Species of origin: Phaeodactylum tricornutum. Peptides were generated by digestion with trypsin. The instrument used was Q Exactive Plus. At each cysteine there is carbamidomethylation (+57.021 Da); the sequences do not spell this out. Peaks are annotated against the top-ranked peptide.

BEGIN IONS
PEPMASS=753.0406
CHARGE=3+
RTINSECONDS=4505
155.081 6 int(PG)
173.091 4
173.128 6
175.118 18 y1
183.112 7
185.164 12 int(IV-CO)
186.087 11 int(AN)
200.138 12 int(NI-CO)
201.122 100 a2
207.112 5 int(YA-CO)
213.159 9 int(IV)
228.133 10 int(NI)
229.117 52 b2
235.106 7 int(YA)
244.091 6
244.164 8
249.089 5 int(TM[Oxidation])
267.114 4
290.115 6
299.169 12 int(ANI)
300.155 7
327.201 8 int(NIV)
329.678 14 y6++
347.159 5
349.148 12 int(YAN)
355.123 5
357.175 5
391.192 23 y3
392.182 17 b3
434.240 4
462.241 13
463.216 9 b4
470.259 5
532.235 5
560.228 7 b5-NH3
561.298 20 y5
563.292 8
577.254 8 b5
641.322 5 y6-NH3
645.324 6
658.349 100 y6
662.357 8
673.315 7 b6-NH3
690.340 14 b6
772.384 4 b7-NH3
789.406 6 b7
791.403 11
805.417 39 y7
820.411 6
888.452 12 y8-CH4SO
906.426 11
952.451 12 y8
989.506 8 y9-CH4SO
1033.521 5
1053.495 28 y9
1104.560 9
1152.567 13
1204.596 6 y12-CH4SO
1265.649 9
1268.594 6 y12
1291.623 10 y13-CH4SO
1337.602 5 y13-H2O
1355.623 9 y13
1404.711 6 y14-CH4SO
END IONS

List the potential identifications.
DLYANIVLSGGTTM[Oxidation]FPGISER (near certain)

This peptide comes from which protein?
Actin (PTTT1_LOCUS22685, A0A8J9X3W5), residues 294 to 314; number of other genes with the same peptide: 5.

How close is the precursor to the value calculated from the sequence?
Since the calculated m/z is 753.0438, the error works out to -4.3 ppm.

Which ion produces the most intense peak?
m/z 658.349 corresponds to y6, i.e. the last 6 residues (PGISER), charge 1+.